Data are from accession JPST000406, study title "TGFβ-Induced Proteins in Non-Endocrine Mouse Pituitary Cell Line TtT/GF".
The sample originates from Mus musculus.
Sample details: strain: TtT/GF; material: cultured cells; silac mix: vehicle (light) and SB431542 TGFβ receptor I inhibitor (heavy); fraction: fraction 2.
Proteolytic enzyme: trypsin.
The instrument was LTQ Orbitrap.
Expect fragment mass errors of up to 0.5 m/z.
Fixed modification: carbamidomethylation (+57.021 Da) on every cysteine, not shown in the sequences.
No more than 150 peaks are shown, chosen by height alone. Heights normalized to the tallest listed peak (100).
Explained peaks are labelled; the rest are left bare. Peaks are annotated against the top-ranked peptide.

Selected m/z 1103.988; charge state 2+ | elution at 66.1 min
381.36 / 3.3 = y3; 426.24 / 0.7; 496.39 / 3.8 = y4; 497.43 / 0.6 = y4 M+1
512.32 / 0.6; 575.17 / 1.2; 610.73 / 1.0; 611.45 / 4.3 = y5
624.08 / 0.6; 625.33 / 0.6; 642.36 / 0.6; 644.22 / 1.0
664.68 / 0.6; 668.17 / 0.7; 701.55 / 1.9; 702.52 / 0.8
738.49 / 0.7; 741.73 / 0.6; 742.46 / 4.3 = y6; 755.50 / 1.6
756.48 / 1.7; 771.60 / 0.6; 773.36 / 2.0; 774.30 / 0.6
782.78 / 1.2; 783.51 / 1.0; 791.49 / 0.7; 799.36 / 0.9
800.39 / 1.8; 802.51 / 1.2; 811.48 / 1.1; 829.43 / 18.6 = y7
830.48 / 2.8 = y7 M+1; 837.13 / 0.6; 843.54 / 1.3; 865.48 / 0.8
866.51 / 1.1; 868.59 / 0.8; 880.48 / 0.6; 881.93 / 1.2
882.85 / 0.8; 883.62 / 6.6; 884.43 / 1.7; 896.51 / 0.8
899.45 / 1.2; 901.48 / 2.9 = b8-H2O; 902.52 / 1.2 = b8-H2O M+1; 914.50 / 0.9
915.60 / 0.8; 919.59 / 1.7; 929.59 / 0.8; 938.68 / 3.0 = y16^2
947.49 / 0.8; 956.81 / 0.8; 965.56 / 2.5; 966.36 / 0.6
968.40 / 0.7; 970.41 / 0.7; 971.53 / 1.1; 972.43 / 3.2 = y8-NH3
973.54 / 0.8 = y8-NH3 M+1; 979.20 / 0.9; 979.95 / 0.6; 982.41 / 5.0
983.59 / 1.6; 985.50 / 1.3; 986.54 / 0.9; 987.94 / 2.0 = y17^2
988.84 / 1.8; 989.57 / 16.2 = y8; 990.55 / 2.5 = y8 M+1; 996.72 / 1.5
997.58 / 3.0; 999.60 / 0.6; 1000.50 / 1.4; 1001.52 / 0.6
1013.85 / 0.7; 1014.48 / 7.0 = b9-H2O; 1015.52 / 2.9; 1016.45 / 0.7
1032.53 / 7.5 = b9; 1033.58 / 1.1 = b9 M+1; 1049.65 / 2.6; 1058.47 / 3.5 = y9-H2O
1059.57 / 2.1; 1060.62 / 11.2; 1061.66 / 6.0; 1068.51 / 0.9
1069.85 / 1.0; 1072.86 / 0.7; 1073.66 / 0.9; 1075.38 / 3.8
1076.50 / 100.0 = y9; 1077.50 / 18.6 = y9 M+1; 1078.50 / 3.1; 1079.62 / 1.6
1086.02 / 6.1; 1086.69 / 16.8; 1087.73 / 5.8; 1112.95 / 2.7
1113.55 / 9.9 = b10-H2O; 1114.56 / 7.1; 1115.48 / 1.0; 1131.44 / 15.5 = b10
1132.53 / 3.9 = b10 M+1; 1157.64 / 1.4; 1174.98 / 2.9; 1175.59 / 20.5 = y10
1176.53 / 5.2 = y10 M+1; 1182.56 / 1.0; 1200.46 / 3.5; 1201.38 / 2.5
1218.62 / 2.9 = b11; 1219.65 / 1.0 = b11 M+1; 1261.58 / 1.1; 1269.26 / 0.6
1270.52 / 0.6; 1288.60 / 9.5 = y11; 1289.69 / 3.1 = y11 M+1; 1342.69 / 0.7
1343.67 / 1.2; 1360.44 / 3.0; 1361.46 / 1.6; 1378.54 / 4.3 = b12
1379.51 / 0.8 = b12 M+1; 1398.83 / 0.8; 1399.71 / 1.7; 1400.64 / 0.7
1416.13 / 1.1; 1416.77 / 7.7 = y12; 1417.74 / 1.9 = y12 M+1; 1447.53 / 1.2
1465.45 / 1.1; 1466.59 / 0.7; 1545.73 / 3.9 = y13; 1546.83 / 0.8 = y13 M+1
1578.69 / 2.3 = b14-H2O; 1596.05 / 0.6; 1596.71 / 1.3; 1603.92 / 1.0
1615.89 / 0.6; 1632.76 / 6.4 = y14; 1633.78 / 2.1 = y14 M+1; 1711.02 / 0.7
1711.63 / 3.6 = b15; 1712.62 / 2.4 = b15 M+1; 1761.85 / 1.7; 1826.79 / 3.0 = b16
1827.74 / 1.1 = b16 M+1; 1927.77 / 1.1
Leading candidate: MTVNESEQLVSCSMDDTVR(+6)
Probability: 0.99
Also possible: none in contention
PTMs: a heavy SILAC label on R19
Elemental formula: C80[13C]6H145N25O36S3
Monoisotopic mass: 2205.9647 Da
Residues the ladder does not order: M1-T2, N4-E5, T17-R19